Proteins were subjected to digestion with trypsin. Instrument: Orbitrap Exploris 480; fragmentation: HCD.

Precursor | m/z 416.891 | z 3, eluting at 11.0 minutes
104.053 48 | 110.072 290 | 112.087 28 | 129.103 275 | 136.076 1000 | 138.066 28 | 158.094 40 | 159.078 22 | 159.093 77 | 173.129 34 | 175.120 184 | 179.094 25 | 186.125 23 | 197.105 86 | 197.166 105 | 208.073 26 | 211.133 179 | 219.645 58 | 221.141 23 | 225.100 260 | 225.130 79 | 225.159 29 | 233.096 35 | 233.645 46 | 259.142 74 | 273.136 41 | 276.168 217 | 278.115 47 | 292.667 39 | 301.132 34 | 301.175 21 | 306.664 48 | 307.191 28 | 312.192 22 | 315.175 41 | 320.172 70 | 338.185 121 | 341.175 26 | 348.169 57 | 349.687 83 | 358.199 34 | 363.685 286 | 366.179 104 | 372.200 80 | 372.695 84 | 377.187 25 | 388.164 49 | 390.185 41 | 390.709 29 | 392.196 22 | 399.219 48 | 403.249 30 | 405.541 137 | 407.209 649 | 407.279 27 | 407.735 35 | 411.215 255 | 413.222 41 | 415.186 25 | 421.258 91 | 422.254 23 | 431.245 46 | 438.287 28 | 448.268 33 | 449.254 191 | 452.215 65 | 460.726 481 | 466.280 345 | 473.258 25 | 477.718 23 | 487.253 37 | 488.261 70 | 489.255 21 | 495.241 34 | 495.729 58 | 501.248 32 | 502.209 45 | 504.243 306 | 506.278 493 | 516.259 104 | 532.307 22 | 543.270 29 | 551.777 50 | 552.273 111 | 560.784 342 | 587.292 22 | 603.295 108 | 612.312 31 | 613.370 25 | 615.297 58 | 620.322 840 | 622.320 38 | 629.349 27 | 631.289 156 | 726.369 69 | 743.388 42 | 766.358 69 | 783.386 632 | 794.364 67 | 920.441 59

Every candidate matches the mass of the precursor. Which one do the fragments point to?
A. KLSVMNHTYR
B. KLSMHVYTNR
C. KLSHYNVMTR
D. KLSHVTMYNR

It is C, KLSHYNVMTR. Matched b and y ions by option: 6 for A, 5 for B, 18 for C and 10 for D.

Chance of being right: 0.99
Labelled peaks: 104.053 -> imm(M), 110.072 -> imm(H), 112.087 -> imm(R-17), 136.076 -> imm(Y), 158.094 -> y1-17, 175.120 -> y1, 197.105 -> SH-28 internal, 225.100 -> SH internal, 225.130 -> b4-17(2+), 225.159 -> b2-17, 233.096 -> MT internal, 233.645 -> b4(2+), 259.142 -> y2-17, 273.136 -> HY-28 internal, 276.168 -> y2, 278.115 -> YN internal, 301.132 -> HY internal, 306.664 -> b5-17(2+), 312.192 -> b3-17, 315.175 -> b5(2+), 320.172 -> LSH-18 internal, 338.185 -> LSH internal, 363.685 -> b6-17(2+), 372.200 -> b6(2+), 377.187 -> YNV internal, 388.164 -> SHY internal, 390.185 -> y3-17, 392.196 -> y6(2+), 407.209 -> y3, 411.215 -> p-17(3+), 413.222 -> b7-17(2+), 438.287 -> a4, 448.268 -> b4-18, 449.254 -> b4-17, 452.215 -> y7-17(2+), 460.726 -> y7(2+), 466.280 -> b4, 487.253 -> b8(2+), 489.255 -> y4-17, 495.241 -> y8-18(2+), 495.729 -> y8-17(2+), 501.248 -> LSHY internal, 502.209 -> SHYN internal, 504.243 -> y8(2+), 506.278 -> y4, 551.777 -> y9-18(2+), 552.273 -> y9-17(2+), 560.784 -> y9(2+), 603.295 -> y5-17, 612.312 -> b5-17, 620.322 -> y5, 629.349 -> b5, 743.388 -> b6, 766.358 -> y6-17, 783.386 -> y6, 920.441 -> y7